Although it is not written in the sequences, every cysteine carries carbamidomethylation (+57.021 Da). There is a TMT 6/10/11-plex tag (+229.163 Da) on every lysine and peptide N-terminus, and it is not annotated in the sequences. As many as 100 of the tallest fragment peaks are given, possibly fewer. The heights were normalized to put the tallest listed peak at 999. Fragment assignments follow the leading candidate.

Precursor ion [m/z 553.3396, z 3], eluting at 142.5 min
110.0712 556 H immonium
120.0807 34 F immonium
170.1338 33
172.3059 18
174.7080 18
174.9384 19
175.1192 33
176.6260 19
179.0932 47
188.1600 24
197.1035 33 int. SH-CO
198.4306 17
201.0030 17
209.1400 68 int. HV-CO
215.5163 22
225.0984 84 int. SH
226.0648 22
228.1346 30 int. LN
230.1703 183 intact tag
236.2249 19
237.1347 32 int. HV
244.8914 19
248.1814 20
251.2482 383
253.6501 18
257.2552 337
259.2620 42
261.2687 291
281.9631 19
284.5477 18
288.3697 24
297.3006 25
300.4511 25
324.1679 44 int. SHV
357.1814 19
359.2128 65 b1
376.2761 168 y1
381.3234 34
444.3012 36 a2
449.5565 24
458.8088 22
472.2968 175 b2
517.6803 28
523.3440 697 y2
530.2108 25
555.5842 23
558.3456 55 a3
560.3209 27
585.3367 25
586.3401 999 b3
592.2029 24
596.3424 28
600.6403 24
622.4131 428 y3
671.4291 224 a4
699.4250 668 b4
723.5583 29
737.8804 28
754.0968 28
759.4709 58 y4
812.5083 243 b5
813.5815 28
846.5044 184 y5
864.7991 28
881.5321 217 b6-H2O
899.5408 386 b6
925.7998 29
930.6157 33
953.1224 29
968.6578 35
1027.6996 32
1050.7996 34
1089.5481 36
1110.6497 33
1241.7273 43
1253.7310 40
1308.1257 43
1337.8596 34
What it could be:
1. ELNIISHVFK (confidence 0.99)
Chemical formula: C72[13C]8H130N16[15N]2O19
Mass error: +0.1 ppm
Share of listed intensity explained: 70%
Bonds covered: 9 of 9
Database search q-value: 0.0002
Protein match: Uncharacterized protein (MGAL_10B058180, A0A8B6GBU1)
Residues: 93-102
Measured neutral mass: 1656.997 Da
Order not fixed by the main ion series: none

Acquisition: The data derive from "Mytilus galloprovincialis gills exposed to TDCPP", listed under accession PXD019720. The biological material was derived from Mytilus galloprovincialis. Sample conditions: run type: fraction series; material: gills; mixed conditions: control, solvent control (acetone) and TDCPP 10 µg/L at 7 and 28 days; extract: high pH reversed-phase peptide fraction; fraction: fraction 7. Proteolysis was carried out with trypsin. Data acquired on LTQ Orbitrap Elite.